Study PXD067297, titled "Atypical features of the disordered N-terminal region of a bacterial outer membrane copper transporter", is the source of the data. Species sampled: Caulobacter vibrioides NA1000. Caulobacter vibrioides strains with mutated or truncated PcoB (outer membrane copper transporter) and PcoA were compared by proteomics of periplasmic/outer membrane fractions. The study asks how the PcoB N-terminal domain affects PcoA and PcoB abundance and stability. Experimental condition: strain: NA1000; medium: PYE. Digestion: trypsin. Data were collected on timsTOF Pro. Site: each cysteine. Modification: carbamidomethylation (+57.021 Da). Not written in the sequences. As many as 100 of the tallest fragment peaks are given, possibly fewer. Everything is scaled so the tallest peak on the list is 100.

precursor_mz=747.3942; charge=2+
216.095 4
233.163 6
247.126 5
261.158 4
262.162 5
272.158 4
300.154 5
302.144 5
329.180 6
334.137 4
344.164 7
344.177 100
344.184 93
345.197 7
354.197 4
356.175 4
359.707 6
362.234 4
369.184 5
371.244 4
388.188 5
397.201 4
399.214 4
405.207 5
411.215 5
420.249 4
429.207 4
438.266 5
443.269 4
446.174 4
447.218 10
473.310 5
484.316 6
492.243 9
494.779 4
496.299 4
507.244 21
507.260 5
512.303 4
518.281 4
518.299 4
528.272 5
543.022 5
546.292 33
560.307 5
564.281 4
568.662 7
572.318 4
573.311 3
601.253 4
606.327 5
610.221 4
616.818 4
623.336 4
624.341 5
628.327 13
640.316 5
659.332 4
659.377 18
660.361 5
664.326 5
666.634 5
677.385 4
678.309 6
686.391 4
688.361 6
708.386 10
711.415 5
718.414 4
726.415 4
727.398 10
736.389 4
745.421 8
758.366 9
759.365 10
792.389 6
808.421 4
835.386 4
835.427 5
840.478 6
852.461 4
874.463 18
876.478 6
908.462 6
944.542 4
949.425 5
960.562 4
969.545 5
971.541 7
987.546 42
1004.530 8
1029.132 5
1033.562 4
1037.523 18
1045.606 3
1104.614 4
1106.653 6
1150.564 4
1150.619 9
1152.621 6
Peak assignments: 247.126 -> y2 +VE; 344.184 -> y3 +P; 507.244 -> y4 +Y; 835.427 -> y7 +SQL; 261.158 -> b2 +FI; 546.292 -> b5 +VDA; 659.377 -> b6 +I; 874.463 -> b8 +SQ; 987.546 -> b9 +L; 1150.619 -> b10 +Y; 528.272 -> b5-H2O; 969.545 -> b9-H2O; 233.163 -> a2; 518.299 -> a5; 272.158 -> AIS internal; 300.154 -> DAI internal; 329.180 -> ISQ internal; 492.243 -> SQLY internal
Leading candidate: FIVDAISQLYPVE
ID confidence: high, 99%
Mods: none
Protein match: GT1-family glycosyltransferase (CCNA_00469, A0A0H3C3T2)
Residues: 244-256
Protein's organism: Caulobacter vibrioides
Specificity: one end was not made by the enzyme
Order not shown by the fragments: F1-I2, V3-A5, S7-Q8, V12-E13